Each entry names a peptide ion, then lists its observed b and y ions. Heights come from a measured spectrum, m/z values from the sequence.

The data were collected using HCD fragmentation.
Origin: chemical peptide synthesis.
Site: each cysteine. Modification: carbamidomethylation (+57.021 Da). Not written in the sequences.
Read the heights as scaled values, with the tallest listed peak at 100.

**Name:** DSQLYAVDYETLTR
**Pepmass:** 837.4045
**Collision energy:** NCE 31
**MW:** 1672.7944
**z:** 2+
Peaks
175.119=34 y1
203.066=10 b2
276.167=16 y2
331.125=67 b3
389.251=8 y3
444.209=52 b4
490.298=15 y4
607.272=11 b5
619.341=11 y5
678.309=16 b6
777.378=6 b7
782.404=45 y6
897.431=64 y7
996.500=39 y8
1067.537=100 y9
1230.600=99 y10
1343.684=22 y11
1471.743=1 y12

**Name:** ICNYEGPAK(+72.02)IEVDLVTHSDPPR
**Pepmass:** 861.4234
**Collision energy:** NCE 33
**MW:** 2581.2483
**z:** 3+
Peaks
175.119=16 y1
272.172=4 y2
369.224=100 y3
571.283=4 y5
682.844=3 y12++
708.342=5 y6
737.292=2 b6
739.386=2 y13++
809.390=14 y7
837.906=14 b14++
908.458=5 y8
923.489=6 y16++
937.964=3 b16++
952.000=6 y17++
1016.521=4 y18++
1021.543=8 y9
1136.569=13 y10
1235.638=9 y11
1364.680=18 y12
1477.765=19 y13
1677.881=3 y14

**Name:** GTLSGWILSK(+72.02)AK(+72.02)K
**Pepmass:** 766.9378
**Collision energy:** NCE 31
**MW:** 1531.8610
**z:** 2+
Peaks
147.113=37 y1
272.160=46 b3
347.229=29 y2
359.193=24 b4
409.753=4 y6++
418.266=38 y3
466.295=1 y7++
558.308=3 b10++
587.845=2 y9++
602.293=12 b6
618.382=21 y4
687.903=3 y11++
693.885=1 b12++
705.414=96 y5
715.377=6 b7
738.427=4 y12++
818.498=100 y6
828.461=5 b8
931.582=89 y7
1115.609=6 b10
1117.662=43 y8
1174.683=55 y9
1186.647=4 b11
1261.715=41 y10
1374.799=5 y11
1386.763=1 b12

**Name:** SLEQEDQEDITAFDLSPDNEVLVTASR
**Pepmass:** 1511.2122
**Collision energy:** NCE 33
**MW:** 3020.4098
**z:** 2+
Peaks
175.119=34 y1
434.236=92 y4
1200.622=68 y11
1287.654=100 y12
1400.738=46 y13
1515.765=54 y14

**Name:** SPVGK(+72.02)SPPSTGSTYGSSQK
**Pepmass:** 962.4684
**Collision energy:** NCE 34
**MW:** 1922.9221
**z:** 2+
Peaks
147.113=13 y1
185.092=49 b2
284.160=22 b3
341.182=30 b4
362.203=17 y3
506.257=26 y5
541.298=41 b5
628.330=20 b6
669.320=17 y6
914.421=15 y9
1199.554=23 y12
1296.607=100 y13
1383.639=30 y14

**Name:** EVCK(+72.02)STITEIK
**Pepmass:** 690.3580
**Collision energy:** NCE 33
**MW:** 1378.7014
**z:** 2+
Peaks
147.113=33 y1
229.118=17 b2
260.197=40 y2
389.239=10 y3
490.287=40 y4
496.287=2 y8++
560.763=8 b9++
603.371=13 y5
704.419=29 y6
791.451=100 y7
991.567=39 y8

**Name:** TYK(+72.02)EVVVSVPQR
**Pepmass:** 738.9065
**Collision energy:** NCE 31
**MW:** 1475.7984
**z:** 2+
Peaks
175.119=23 y1
265.118=11 b2
303.178=3 y2
400.230=87 y3
446.245=1 b7++
465.234=46 b3
499.299=26 y4
586.331=84 y5
594.277=35 b4
606.851=4 y10++
685.399=85 y6
693.345=18 b5
784.468=100 y7
792.414=6 b6
883.536=69 y8
891.482=3 b7
978.514=1 b8
1012.579=88 y9
1212.695=34 y10
1375.758=1 y11

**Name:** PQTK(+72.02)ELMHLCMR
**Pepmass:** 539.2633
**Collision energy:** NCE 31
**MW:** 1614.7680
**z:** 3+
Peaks
175.119=63 y1
226.119=100 b2
264.145=5 b4++
306.159=16 y2
327.166=57 b3
385.208=4 b6++
480.732=1 y7++
519.258=6 b8++
527.282=18 b4
575.800=1 b9++
579.274=23 y4
645.312=2 y9++
656.325=41 b5
716.333=1 y5
769.409=21 b6
900.450=11 b7